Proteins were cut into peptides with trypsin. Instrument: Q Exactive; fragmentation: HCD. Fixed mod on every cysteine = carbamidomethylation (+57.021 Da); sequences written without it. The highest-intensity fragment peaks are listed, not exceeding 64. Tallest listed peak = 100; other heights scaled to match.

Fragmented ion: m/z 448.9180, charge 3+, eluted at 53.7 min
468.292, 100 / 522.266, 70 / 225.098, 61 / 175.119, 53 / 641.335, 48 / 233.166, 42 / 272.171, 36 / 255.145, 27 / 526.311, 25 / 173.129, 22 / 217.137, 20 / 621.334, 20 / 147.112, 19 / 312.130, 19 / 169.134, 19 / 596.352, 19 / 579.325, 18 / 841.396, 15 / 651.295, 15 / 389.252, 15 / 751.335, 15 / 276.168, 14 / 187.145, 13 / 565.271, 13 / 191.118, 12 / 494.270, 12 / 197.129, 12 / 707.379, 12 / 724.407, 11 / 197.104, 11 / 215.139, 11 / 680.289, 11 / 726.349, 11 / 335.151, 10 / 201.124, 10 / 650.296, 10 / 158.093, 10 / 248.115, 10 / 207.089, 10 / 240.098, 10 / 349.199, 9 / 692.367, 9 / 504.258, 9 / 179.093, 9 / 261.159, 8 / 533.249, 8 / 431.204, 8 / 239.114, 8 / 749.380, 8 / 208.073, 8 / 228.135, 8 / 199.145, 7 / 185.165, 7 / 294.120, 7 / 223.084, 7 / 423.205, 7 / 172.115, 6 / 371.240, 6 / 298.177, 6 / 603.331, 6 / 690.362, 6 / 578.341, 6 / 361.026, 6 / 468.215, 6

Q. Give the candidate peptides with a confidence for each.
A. HSSPLVQQPVPR [0.99]

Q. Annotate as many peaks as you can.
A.
mz,ion
175.119,y1 +R
272.171,y2 +P
371.240,y3 +V
468.292,y4 +P
596.352,y5 +Q
724.407,y6 +Q
225.098,b2 +HS
312.130,b3 +S
522.266,b5 +PL
621.334,b6 +V
158.093,y1-17
255.145,y2-17
579.325,y5-17
707.379,y6-17
207.089,b2-18
294.120,b3-18
504.258,b5-18
197.104,a2
494.270,a5
169.134,internal PV-28
197.129,internal PV
228.135,internal VQ
298.177,internal SPL

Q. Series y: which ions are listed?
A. y1, y2, y3, y4, y5 and y6.

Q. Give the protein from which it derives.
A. Kinesin family member 13B (Kif13b, A0ABK0LK29), residues 1548 to 1559.

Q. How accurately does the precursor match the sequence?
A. Against the calculated m/z of 448.9176, the error is +0.9 ppm.

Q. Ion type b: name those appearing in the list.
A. b2, b3, b5 and b6.